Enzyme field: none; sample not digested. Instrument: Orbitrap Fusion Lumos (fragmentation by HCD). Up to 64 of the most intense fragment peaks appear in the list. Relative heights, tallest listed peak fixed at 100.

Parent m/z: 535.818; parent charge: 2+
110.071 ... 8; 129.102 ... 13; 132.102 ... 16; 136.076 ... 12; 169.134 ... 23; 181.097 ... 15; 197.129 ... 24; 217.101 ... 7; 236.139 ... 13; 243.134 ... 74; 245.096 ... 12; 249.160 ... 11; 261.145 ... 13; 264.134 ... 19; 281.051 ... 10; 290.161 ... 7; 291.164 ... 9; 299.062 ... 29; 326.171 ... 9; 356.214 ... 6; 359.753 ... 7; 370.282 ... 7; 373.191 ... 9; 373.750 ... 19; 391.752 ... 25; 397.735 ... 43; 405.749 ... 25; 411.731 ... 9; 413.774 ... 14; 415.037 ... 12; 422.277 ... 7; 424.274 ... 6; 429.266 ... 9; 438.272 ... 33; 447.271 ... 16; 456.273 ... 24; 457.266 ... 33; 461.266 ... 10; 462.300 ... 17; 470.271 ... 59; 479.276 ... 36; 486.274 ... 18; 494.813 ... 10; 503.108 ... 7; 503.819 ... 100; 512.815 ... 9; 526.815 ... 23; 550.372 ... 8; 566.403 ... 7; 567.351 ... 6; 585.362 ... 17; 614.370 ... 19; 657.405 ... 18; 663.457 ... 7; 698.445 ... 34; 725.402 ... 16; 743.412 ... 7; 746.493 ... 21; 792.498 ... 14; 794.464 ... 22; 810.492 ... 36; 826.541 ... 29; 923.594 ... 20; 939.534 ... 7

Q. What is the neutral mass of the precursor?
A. 1069.621 Da, calculated as (m/z − 1.00728) × 2.

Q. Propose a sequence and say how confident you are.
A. M(ox)PKLKPVEL
Conf.: near certain, 99%

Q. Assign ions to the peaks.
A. y1+ (132.102); int(PV-CO) (169.134); b2-CH4SO+ (181.097); int(PV) (197.129); a2+ (217.101); y2-H2O+ (243.134); b2+ (245.096); y2+ (261.145); int(PVE) (326.171); b6++ (356.214); int(KLK) (370.282); b3+ (373.191); b7++ (405.749); y7++ (413.774); b4-CH4SO+ (422.277); y4+ (457.266); b8-H2O++ (461.266); y8++ (462.300); b8++ (470.271); b4+ (486.274); p-CH4SO++ (503.819); p-H2O++ (526.815); b5-CH4SO+ (550.372); y5-H2O+ (567.351); y5+ (585.362); b5+ (614.370); int(PKLKPV) (663.457); y6+ (698.445); b7-CH4SO+ (746.493); b7+ (810.492); y7+ (826.541); y8+ (923.594); b8+ (939.534)

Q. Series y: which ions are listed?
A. y1, y2, y4, y5, y6, y7 and y8.

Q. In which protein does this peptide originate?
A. DNA-dependent protein kinase catalytic subunit (PRKDC, P78527), residues 2443 to 2451.

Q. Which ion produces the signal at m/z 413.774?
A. At m/z 413.774 the ion is y7++, which denotes the last 7 residues (KLKPVEL), charge 2+.